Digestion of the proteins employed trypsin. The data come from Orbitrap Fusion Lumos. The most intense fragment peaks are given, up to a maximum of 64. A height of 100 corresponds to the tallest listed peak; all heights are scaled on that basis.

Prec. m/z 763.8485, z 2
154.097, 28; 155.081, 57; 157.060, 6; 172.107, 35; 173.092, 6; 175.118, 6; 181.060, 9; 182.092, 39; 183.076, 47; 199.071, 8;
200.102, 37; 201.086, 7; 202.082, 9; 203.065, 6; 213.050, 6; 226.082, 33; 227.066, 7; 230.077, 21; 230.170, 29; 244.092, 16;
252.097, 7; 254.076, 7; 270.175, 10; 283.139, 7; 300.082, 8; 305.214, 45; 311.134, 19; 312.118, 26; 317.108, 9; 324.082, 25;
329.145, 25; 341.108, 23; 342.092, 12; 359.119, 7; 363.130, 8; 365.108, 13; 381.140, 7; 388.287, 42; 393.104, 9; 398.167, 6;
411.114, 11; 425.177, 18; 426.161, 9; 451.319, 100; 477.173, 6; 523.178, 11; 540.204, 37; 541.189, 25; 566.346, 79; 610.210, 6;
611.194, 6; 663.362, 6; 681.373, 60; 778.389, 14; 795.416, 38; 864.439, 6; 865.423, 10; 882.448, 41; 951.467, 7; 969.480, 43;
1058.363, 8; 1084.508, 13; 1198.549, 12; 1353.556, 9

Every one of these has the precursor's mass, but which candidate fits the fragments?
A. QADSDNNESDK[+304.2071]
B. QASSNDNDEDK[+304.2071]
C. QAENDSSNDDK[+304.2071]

Pick C, QAENDSSNDDK[+304.2071].

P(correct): 99%
Explained peaks:
- 172.107: a2
- 173.092: int(AE-CO)
- 182.092: b2-H2O
- 183.076: b2-NH3
- 200.102: b2
- 201.086: int(AE)
- 202.082: int(SN)
- 203.065: int(DS)
- 226.082: int(EN-H2O)
- 230.077: int(ND)
- 244.092: int(EN)
- 305.214: cleaved tag
- 311.134: b3-H2O
- 312.118: b3-NH3
- 317.108: int(NDS)
- 329.145: b3
- 341.108: int(END-H2O)
- 359.119: int(END)
- 425.177: b4-H2O
- 426.161: b4-NH3
- 451.319: y1
- 540.204: b5-H2O
- 541.189: b5-NH3
- 566.346: y2
- 663.362: y3-H2O
- 681.373: y3
- 778.389: y4-NH3
- 795.416: y4
- 864.439: y5-H2O
- 865.423: y5-NH3
- 882.448: y5
- 951.467: y6-H2O
- 969.480: y6
- 1058.363: b10-H2O
- 1084.508: y7
- 1198.549: y8